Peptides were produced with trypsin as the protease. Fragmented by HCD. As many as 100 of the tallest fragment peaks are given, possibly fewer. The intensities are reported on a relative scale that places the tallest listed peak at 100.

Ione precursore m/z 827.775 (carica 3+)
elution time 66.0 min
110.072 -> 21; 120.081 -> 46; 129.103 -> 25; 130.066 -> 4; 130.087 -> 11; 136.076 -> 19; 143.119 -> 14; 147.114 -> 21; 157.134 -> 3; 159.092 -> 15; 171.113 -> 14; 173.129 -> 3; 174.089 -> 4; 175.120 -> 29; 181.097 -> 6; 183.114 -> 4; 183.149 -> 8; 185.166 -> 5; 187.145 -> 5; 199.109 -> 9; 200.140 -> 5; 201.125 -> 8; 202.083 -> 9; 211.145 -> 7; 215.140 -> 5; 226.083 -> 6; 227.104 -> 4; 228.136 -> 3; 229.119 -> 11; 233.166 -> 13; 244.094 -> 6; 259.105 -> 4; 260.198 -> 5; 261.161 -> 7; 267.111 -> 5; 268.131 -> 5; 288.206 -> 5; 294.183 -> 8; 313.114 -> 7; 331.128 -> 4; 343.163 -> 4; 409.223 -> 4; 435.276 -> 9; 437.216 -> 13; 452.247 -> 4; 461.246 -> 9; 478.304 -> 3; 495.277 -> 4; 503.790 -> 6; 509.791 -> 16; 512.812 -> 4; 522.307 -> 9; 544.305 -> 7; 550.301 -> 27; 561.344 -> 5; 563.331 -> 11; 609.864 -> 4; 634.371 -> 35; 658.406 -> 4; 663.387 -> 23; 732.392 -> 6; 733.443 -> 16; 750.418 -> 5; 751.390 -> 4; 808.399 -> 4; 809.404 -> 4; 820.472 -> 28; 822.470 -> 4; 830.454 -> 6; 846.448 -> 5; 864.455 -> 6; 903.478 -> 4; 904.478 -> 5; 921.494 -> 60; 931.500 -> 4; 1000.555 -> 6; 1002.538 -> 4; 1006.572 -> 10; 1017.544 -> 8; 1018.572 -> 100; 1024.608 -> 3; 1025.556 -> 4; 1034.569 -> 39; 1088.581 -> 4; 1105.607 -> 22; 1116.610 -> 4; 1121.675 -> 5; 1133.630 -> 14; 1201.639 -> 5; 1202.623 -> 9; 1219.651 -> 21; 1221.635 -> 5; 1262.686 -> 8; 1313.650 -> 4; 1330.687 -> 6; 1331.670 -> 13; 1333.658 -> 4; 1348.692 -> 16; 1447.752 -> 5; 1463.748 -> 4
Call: GIEHLISNGLVENSPTSVAQFLR
Estimated probability: 0.99
Modifications: none | Monoisotopic mass: 2480.3023 Da | Share of listed intensity explained: 76% | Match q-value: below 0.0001 | Residues the ladder does not order: G1-I2, E3-H4, P15-T16
Fragment annotation: 1018.572 -> y9+; 921.494 -> b9+; 120.081 -> immonium F; 1034.569 -> b10+; 634.371 -> y5+; 175.120 -> y1+; 820.472 -> y7+; 550.301 -> b5+; 663.387 -> b6+; 1105.607 -> y10+; 110.072 -> immonium H; 1219.651 -> y11+; 1348.692 -> y12+; 733.443 -> y6+; 509.791 -> y9++; 171.113 -> b2+; 1133.630 -> b11+; 143.119 -> a2+; 1331.670 -> y12-NH3+; 233.166 -> int FL-CO; 437.216 -> b4+; 563.331 -> y4+; 229.119 -> int VE; 1006.572 -> a10+; 435.276 -> y3+; 522.307 -> a5+; 199.109 -> int PT; 461.246 -> b9++; 202.083 -> int SN; 1202.623 -> y11-NH3+; 201.125 -> int IS; 1017.544 -> b10-NH3+; 1262.686 -> b12+; 544.305 -> y10-H2O++; 261.161 -> int FL; 313.114 -> int ENS-H2O; 226.083 -> int EN-H2O; 244.094 -> int EN; 1330.687 -> y12-H2O+; 864.455 -> b8+; 1000.555 -> y9-H2O+; 181.097 -> int PT-H2O; 750.418 -> b7+; 267.111 -> int EH; 288.206 -> y2+; 846.448 -> b8-H2O+; 1201.639 -> y11-H2O+; 1447.752 -> y13+; 343.163 -> int VEN; 1116.610 -> b11-NH3+; 183.114 -> int IS-H2O; 903.478 -> b9-H2O+; 1463.748 -> b14+; 1088.581 -> y10-NH3+; 259.105 -> int SNG; 331.128 -> int ENS; 174.089 -> int SN-CO; 409.223 -> a4+; 173.129 -> int IS-CO